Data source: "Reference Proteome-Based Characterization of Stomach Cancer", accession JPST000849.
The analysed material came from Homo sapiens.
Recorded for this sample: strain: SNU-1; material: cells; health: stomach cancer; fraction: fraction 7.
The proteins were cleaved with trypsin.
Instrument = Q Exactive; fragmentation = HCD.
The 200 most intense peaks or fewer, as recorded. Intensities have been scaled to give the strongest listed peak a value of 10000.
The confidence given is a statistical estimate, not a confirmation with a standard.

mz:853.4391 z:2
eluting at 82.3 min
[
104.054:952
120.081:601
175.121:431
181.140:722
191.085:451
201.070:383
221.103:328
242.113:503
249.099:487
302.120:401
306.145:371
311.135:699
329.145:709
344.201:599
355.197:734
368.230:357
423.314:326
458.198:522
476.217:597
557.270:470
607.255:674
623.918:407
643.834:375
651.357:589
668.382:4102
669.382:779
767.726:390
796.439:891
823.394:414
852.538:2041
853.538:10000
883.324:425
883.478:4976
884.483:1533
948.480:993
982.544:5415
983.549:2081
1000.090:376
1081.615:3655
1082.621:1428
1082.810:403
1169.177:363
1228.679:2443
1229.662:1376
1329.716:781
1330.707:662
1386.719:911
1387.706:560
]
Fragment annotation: 982.544 is y8, 883.478 is y7, 668.382 is y5, 1081.615 is y9, 1228.679 is y10, 983.549 is y8 isotope, 884.483 is y7 isotope, 1082.621 is y9 isotope, 104.054 is imm. M, 796.439 is y6, 1329.716 is y11, 669.382 is y5 isotope, 181.140 is y1, 607.255 is b6-H2O, 120.081 is imm. F, 344.201 is y2, 651.357 is y5-NH3, 191.085 is a2, 823.394 is b8, 302.120 is b3-H2O, 201.070 is b2-H2O, 306.145 is int GTF
Likeliest peptide: MSTGTFVVSQPLNYR[Label:13C(6)]
Confidence in the match: 99%
Bonds covered: 9 of 14
Taxon: Homo sapiens